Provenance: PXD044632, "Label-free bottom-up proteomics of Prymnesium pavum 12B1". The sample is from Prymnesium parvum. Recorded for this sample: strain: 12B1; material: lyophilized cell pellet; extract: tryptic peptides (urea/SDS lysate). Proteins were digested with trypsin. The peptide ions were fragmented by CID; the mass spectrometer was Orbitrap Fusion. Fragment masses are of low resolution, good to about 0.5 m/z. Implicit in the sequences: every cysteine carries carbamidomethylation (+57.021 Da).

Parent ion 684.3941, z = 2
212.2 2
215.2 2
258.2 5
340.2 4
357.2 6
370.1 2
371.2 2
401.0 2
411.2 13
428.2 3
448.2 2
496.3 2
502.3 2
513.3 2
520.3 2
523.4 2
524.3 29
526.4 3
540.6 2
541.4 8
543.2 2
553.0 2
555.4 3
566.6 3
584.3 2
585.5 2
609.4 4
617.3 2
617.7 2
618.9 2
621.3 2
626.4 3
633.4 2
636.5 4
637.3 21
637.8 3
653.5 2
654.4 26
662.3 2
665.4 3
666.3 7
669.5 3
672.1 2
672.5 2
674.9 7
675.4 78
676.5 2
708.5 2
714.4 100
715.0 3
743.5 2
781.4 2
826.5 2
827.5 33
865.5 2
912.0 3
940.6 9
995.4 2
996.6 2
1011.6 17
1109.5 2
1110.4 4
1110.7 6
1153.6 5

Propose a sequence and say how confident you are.
QEVALIPDTLLR
Reliability: almost certain

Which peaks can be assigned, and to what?
258.2: b2, 340.2: b3-NH3, 357.2: b3, 411.2: b4-NH3, 428.2: b4, 502.3: y4, 513.3: a5, 524.3: b5-NH3, 541.4: b5, 617.3: y5, 626.4: a6, 636.5: b6-H2O, 637.3: b6-NH3, 654.4: b6, 675.4: parent-H2O 2+, 714.4: y6, 827.5: y7, 940.6: y8, 1011.6: y9, 1110.7: y10

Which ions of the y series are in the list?
y4, y5, y6, y7, y8, y9 and y10.

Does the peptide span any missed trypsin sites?
Zero.

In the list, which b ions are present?
b2, b3, b4, b5 and b6.